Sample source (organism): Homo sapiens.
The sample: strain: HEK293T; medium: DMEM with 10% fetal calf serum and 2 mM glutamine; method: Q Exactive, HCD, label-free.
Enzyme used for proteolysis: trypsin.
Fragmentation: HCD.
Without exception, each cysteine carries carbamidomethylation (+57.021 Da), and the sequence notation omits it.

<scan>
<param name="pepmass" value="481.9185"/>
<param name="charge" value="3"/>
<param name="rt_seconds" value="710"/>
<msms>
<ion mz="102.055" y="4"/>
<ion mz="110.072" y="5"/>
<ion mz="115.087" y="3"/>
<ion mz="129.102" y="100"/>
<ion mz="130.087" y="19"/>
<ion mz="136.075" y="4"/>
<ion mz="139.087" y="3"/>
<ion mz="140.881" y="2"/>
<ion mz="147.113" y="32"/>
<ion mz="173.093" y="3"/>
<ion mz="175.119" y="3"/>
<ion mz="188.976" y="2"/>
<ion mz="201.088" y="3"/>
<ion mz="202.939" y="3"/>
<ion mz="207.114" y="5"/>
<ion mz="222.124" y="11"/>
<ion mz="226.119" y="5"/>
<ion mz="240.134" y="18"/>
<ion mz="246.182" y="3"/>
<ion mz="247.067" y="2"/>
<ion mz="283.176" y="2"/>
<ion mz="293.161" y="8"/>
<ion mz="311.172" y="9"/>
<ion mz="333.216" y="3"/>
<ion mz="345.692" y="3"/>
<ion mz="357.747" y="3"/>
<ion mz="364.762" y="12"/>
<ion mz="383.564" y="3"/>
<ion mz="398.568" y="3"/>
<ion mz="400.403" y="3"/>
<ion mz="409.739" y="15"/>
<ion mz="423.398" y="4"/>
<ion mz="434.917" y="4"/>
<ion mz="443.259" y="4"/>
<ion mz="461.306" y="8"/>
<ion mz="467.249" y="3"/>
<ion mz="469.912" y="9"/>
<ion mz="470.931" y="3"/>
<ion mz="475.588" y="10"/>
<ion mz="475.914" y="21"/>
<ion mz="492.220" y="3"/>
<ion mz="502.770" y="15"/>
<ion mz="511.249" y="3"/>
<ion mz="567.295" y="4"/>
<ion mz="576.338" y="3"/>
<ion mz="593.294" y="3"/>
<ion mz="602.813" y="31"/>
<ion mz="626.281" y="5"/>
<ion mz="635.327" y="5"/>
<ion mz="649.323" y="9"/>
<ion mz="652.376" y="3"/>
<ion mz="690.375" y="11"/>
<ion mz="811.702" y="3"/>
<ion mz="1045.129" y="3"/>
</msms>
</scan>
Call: (pyro)-QKAEADKNDKSVK
ID confidence: 0.99
Modifications: cyclisation to pyroglutamate on the N-terminus; Molecular formula: C60H102N18O23; Share of listed intensity explained: 76%; Bond coverage: 11 of 12; Protein: Heat shock protein HSP 90-alpha (HSP90AA1, P07900); Location: 648-660
Fragment matches: 102.055 = Imm-E, 129.102 = y1-H2O, 130.087 = y1-NH3, 147.113 = y1, 173.093 = internal AE-CO, 201.088 = internal AE, 222.124 = b2-H2O, 240.134 = b2, 246.182 = y2, 283.176 = a3, 293.161 = b3-H2O, 311.172 = b3, 333.216 = y3, 345.692 = y6++, 409.739 = y7++, 461.306 = y4, 467.249 = y8++, 475.914 = prec-H2O+++, 492.220 = b9++, 502.770 = y9++, 511.249 = b5, 567.295 = y10++, 576.338 = y5, 602.813 = y11++, 626.281 = b6, 649.323 = b12++, 690.375 = y6